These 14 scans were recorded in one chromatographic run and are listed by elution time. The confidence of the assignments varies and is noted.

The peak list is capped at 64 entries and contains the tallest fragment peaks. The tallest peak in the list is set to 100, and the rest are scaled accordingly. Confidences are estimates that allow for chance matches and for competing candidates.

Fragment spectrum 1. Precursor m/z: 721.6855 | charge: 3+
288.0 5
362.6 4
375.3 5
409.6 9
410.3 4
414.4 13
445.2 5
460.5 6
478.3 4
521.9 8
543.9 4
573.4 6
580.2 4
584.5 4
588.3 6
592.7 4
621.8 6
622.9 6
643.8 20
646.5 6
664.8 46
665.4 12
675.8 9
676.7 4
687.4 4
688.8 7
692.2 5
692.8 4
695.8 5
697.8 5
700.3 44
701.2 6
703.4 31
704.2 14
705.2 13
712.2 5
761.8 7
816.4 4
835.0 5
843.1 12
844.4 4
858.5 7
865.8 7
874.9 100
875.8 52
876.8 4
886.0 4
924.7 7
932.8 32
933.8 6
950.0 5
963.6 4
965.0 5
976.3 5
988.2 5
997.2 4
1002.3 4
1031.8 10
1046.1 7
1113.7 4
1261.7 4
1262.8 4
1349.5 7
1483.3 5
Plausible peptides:
  VAKDPENM(+15.99)TNLDAC(+71.04)KAQAR at M+1 (0.98)
PTMs: oxidation on M8 and propionamide on C14
Fragment ions:
m/z 445.2: y4
m/z 573.4: y5
m/z 409.6: y7++
m/z 1261.7: y11
m/z 761.8: y13++
m/z 874.9: y15++
m/z 932.8: y16++
m/z 664.8: y17+++
m/z 1031.8: y18++
m/z 414.4: b4
m/z 1002.3: b9
m/z 1262.8: y11 isotope

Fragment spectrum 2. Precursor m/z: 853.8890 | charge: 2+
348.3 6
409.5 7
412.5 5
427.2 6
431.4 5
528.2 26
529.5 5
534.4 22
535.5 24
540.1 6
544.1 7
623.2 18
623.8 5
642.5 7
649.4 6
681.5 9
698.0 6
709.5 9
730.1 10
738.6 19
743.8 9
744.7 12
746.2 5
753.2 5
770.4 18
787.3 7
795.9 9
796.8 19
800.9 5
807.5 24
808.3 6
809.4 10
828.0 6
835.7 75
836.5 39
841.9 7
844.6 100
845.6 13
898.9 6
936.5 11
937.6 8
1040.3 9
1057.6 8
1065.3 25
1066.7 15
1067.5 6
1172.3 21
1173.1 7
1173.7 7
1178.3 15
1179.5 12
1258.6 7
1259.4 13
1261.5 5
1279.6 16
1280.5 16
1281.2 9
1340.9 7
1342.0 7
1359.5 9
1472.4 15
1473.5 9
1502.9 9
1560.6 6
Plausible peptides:
  DSSHTIEESADSVNSK at M+1 (0.99)
PTMs: none
Fragment ions:
m/z 348.3: y3
m/z 534.4: y5
m/z 649.4: y6
m/z 807.5: y8
m/z 936.5: y9
m/z 1065.3: y10
m/z 1178.3: y11
m/z 1279.6: y12
m/z 795.9: y15++
m/z 427.2: b4
m/z 528.2: b5
m/z 770.4: b7
m/z 1057.6: b10
m/z 1172.3: b11
m/z 1259.4: b12
m/z 1472.4: b14
m/z 1261.5: y12-H2O
m/z 623.2: b6-H2O
m/z 844.6: precursor-H2O++
m/z 808.3: y8 isotope
m/z 937.6: y9 isotope
m/z 1173.1: b11 isotope
m/z 1179.5: y11 isotope
m/z 1280.5: y12 isotope
m/z 1473.5: b14 isotope

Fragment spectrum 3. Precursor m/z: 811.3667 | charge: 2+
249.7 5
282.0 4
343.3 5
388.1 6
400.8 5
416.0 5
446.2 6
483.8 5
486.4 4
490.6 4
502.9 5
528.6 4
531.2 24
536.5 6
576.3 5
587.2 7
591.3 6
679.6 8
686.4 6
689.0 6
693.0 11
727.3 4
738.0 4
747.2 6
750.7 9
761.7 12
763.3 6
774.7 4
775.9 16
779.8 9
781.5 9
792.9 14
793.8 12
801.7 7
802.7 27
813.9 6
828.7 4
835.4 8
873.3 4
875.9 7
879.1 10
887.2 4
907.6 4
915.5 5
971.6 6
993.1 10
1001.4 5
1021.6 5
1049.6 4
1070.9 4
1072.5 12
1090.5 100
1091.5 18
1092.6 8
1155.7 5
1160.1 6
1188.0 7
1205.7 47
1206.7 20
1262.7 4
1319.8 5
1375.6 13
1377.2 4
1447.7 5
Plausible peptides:
  AC(+71.04)GIDPSAEDTDVTR at M+1 (0.99)
PTMs: propionamide on C2
Fragment ions:
m/z 591.3: y5
m/z 835.4: y7
m/z 1090.5: y10
m/z 1205.7: y11
m/z 1375.6: y13
m/z 531.2: b5
m/z 915.5: b9
m/z 1072.5: y10-H2O
m/z 388.1: a4
m/z 802.7: precursor-NH3++
m/z 1091.5: y10 isotope
m/z 1206.7: y11 isotope

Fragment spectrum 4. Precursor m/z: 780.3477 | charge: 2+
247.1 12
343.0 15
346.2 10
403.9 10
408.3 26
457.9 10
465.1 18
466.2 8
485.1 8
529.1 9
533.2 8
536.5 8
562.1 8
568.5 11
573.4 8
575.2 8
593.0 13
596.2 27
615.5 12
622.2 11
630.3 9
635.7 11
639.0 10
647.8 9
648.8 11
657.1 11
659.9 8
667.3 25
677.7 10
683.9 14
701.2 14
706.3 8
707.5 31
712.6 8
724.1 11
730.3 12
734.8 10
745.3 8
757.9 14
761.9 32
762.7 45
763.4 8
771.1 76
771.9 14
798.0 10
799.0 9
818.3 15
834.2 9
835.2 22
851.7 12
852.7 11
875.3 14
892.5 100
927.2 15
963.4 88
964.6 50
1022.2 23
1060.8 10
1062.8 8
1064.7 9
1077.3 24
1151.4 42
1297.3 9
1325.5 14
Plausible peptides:
  MDSYVAGQGIEC(+71.04)SK at M+1 (0.99)
PTMs: propionamide on C12
Fragment ions:
m/z 408.3: y3
m/z 707.5: y6
m/z 892.5: y8
m/z 963.4: y9
m/z 247.1: b2
m/z 596.2: b5
m/z 667.3: b6
m/z 724.1: b7
m/z 1151.4: b11
m/z 1325.5: b12
m/z 818.3: y7-NH3
m/z 875.3: y8-NH3
m/z 706.3: b7-H2O
m/z 834.2: b8-H2O
m/z 835.2: y7 or b8-NH3
m/z 771.1: precursor-H2O++

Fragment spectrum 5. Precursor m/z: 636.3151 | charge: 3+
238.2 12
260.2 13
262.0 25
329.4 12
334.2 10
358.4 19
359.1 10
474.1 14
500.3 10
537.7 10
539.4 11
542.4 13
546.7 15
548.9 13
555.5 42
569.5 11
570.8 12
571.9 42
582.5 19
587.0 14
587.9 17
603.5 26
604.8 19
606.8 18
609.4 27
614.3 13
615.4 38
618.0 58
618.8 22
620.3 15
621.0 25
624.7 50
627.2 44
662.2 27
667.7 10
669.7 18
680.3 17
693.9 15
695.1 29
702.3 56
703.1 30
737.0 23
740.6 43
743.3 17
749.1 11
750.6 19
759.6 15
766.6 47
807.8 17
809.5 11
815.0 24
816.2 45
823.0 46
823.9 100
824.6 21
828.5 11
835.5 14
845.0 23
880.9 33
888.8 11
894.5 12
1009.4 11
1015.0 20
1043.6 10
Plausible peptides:
  FNLKTPGREDDDEEIK at M+1 (0.99)
PTMs: none
Fragment ions:
m/z 260.2: y2
m/z 603.5: y10++
m/z 702.3: y12++
m/z 766.6: y13++
m/z 823.0: y14++
m/z 262.0: b2
m/z 1043.6: b9
m/z 695.1: b12++
m/z 759.6: b13++
m/z 823.9: b14++
m/z 880.9: b15++
m/z 500.3: y4-H2O

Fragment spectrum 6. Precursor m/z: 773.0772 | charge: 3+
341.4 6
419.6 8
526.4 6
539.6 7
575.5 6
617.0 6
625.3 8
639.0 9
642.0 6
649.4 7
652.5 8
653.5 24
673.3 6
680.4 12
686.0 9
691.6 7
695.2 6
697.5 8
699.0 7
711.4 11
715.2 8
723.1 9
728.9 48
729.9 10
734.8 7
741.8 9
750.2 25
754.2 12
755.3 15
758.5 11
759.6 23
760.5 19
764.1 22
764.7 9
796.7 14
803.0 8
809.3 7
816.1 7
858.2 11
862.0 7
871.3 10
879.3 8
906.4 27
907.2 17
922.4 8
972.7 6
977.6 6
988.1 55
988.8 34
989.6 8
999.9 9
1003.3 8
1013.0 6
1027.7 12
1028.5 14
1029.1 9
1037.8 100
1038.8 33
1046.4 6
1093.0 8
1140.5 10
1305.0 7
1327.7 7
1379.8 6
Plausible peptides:
  LKVYAGN(+0.98)EHPHAAQKPEALEI at M+1 (0.60)
  LKVYAGNEHPHAAQ(+0.98)KPEALEI at M+1 (0.20)
  LKVYAGNEHPHAAQKPEALEI at M+2 (0.10)
Fragment ions, assuming the first:
m/z 652.5: y12++
m/z 988.1: y18++
m/z 1037.8: y19++
m/z 341.4: b3
m/z 759.6: b14++
m/z 1028.5: b19++
m/z 526.4: y10-H2O++

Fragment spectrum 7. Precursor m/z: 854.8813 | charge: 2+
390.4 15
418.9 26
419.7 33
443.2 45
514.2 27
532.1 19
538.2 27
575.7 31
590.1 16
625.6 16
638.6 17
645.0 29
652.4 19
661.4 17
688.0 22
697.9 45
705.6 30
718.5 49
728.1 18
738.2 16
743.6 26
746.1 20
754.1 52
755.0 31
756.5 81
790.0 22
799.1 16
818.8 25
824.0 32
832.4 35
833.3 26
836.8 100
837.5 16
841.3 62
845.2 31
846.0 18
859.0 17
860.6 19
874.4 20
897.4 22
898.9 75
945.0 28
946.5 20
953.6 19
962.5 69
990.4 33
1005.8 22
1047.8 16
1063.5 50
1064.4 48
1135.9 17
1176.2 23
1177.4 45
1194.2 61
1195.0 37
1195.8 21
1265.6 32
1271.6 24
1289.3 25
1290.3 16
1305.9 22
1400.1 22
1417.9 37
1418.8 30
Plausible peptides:
  AELEAMTDEGEIEDR at M+1 (0.99)
PTMs: none
Fragment ions:
m/z 661.4: y5
m/z 718.5: y6
m/z 962.5: y8
m/z 1063.5: y9
m/z 1265.6: y11
m/z 697.9: y12++
m/z 443.2: b4
m/z 514.2: b5
m/z 990.4: b9
m/z 1271.6: b12-H2O
m/z 532.1: y4 or y9++
m/z 845.2: precursor-H2O++

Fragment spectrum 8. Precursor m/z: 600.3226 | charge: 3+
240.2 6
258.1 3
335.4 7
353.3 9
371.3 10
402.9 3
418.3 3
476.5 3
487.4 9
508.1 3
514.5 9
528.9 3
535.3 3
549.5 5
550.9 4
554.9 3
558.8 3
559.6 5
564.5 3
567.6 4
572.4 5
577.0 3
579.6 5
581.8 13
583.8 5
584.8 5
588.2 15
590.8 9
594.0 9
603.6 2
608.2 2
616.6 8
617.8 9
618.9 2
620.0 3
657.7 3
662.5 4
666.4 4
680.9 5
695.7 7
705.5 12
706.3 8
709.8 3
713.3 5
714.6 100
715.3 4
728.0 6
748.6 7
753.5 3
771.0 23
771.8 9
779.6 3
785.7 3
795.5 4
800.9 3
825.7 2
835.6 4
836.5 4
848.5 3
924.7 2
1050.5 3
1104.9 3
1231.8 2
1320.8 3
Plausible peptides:
  EKIPVVFHTELSNER at M+1 (0.99)
PTMs: none
Fragment ions:
m/z 418.3: y3
m/z 848.5: y7
m/z 1231.8: y10
m/z 714.6: y12++
m/z 771.0: y13++
m/z 514.5: y13+++
m/z 258.1: b2
m/z 371.3: b3
m/z 666.4: b6
m/z 590.8: b10++
m/z 705.5: y12-H2O++
m/z 240.2: b2-H2O
m/z 353.3: b3-H2O
m/z 795.5: b7-H2O
m/z 581.8: b10-H2O++
m/z 594.0: precursor-H2O+++

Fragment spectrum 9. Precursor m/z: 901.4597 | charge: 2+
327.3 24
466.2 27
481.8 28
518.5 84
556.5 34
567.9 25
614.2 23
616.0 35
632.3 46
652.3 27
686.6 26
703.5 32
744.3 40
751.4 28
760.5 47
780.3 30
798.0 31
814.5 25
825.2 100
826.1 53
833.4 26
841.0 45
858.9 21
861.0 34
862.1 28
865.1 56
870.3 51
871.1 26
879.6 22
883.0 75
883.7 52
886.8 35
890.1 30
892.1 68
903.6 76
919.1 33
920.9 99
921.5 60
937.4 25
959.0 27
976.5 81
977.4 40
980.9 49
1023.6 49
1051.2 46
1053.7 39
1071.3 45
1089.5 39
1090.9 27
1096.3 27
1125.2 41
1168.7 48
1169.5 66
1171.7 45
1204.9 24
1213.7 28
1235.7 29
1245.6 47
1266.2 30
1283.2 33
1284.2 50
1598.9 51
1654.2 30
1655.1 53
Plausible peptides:
  VVEEVGVLSEGANGWQK at M+1 (0.99)
PTMs: none
Fragment ions:
m/z 518.5: y4
m/z 632.3: y5
m/z 703.5: y6
m/z 760.5: y7
m/z 976.5: y9
m/z 1089.5: y10
m/z 1245.6: y12
m/z 556.5: b5
m/z 1169.5: b12
m/z 1023.6: b10-H2O
m/z 892.1: precursor-H2O++
m/z 977.4: y9 isotope

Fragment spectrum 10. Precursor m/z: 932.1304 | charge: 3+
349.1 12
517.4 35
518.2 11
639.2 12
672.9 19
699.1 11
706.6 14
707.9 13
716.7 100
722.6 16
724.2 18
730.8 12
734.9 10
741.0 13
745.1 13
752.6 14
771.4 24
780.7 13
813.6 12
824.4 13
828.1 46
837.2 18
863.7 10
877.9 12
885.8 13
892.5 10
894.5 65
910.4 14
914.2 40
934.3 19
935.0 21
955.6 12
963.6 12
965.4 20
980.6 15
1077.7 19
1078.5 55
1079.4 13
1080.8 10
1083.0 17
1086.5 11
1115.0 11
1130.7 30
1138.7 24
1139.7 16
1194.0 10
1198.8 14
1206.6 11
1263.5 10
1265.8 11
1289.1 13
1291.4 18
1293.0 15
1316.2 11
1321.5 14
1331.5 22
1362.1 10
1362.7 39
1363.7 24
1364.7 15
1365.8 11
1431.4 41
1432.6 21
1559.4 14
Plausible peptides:
  AVKTPAAPEPEAEAPQ(+0.98)GAEDGFIPAAMK (0.55)
  AVKTPAAPEPEAEAPQGAEDGFIPAAMK at M+1 (0.35)
Fragment ions, assuming the first:
m/z 349.1: y3
m/z 517.4: y5
m/z 1078.5: y10
m/z 1206.6: y12
m/z 716.7: y14++
m/z 752.6: y15++
m/z 965.4: y19++
m/z 1362.1: y27++
m/z 730.8: b15++
m/z 1083.0: b22++
m/z 672.9: b14-H2O++
m/z 1130.7: b23-H2O++
m/z 518.2: y5 isotope
m/z 1079.4: y10 isotope

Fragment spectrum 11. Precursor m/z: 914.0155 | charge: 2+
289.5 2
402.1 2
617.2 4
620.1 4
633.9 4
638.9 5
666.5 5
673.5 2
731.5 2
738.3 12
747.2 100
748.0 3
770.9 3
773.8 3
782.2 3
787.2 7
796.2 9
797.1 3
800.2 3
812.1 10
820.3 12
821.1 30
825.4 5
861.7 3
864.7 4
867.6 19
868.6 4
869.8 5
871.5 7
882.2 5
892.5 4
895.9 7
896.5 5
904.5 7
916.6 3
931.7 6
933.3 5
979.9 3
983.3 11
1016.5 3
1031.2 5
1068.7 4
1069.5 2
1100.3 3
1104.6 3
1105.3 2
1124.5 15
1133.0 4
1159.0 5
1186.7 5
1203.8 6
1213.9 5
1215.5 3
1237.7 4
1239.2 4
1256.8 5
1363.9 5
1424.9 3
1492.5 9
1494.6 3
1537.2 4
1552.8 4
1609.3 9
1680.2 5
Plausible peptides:
  SVFPGTLGSIHLNTIAAK at M+1 (0.99)
PTMs: none
Fragment ions:
m/z 867.6: y8
m/z 1124.5: y11
m/z 1237.7: y12
m/z 747.2: y15++
m/z 820.3: y16++
m/z 1424.9: b14
m/z 1609.3: b16
m/z 738.3: y15-H2O++
m/z 796.2: b16-H2O++
m/z 731.5: a8
m/z 1068.7: a11
m/z 868.6: y8 isotope

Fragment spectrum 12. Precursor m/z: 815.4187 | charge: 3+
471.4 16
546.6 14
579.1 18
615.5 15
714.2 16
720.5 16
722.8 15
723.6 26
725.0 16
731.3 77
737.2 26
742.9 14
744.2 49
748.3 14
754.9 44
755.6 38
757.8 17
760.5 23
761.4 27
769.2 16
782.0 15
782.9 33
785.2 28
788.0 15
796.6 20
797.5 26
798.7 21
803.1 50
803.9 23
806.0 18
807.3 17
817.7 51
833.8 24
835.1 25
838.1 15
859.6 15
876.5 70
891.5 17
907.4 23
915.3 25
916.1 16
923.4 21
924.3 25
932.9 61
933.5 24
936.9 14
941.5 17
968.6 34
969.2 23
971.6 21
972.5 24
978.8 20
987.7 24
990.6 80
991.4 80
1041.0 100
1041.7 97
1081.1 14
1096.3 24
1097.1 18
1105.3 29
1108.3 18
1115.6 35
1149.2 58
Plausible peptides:
  YAQTDLDQGTTDYLKLAAASGIK at M+1 (0.90)
PTMs: none
Fragment ions:
m/z 971.6: y10
m/z 754.9: y15++
m/z 876.5: y17++
m/z 932.9: y18++
m/z 990.6: y19++
m/z 1041.0: y20++
m/z 1105.3: y21++
m/z 807.3: b7
m/z 1149.2: b22++
m/z 546.6: y16+++ or y6
m/z 737.2: b13++ or y21+++

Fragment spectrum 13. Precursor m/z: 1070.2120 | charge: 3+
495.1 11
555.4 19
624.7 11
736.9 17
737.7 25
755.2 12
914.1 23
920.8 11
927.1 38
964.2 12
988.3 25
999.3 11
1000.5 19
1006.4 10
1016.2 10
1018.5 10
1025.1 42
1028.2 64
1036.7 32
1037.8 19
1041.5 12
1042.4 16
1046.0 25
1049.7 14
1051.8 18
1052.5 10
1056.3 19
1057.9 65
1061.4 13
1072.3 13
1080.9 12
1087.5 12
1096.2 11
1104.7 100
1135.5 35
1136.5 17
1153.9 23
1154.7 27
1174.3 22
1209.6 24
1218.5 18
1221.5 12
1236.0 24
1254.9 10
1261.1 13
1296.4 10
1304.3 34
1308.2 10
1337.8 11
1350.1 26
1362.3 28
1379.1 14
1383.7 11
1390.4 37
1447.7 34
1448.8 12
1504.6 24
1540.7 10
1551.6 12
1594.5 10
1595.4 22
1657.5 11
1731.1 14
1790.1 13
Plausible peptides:
  QAIDGDTAQVGPQIAEHLNIPNVSYAEDIK at M+2 (0.65)
  QAIDGDTAQVGPQIAEHLN(+0.98)IPNVSYAEDIK at M+1 (0.15)
  Q(+0.98)AIDGDTAQVGPQIAEHLNIPNVSYAEDIK at M+1 (0.05)
  other (0.15)
Fragment ions, assuming the first:
m/z 1135.5: y10
m/z 624.7: y11++
m/z 1104.7: y20++
m/z 736.9: y20+++
m/z 1153.9: y21++
m/z 1218.5: y22++
m/z 1304.3: y24++
m/z 1390.4: y26++
m/z 927.1: y26+++
m/z 1447.7: y27++
m/z 1504.6: y28++
m/z 999.3: b10
m/z 1056.3: b11
m/z 1594.5: b16
m/z 1036.7: b20++
m/z 755.2: b8-NH3
m/z 1136.5: y10 isotope

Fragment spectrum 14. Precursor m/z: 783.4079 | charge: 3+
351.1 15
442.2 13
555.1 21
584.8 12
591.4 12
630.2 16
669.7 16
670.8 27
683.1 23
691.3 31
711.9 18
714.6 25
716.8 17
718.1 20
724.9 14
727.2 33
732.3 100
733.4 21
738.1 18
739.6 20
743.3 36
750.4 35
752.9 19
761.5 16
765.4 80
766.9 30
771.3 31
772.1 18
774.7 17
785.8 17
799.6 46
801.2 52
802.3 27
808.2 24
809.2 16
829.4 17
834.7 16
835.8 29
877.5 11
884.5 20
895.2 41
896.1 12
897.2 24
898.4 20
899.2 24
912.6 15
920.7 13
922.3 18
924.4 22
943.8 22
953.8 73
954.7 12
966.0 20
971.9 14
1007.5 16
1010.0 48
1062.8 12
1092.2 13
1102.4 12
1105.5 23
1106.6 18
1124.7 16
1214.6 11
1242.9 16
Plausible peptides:
  VGTALLDKVGGSSGPLYGSFFM(+15.99)K at M+1 (0.99)
PTMs: oxidation on M22
Fragment ions:
m/z 732.3: y6
m/z 895.2: y7
m/z 1105.5: y9
m/z 1010.0: y19++
m/z 1124.7: y22++
m/z 750.4: y22+++
m/z 442.2: b5
m/z 727.2: b16++
m/z 799.6: b17-H2O++
m/z 1092.2: b22-H2O++
m/z 953.8: y18++ or b20++
m/z 733.4: y6 isotope
m/z 896.1: y7 isotope
m/z 1106.6: y9 isotope

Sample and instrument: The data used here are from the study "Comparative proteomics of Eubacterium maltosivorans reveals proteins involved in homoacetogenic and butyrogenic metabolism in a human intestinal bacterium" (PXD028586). Source species: Eubacterium maltosivorans. Conditions of this sample: material: cells; time: late exponential phase. The sample was digested using trypsin. Instrument: LTQ Orbitrap, CID. Low-resolution MS/MS; allow 0.5 m/z on fragment masses.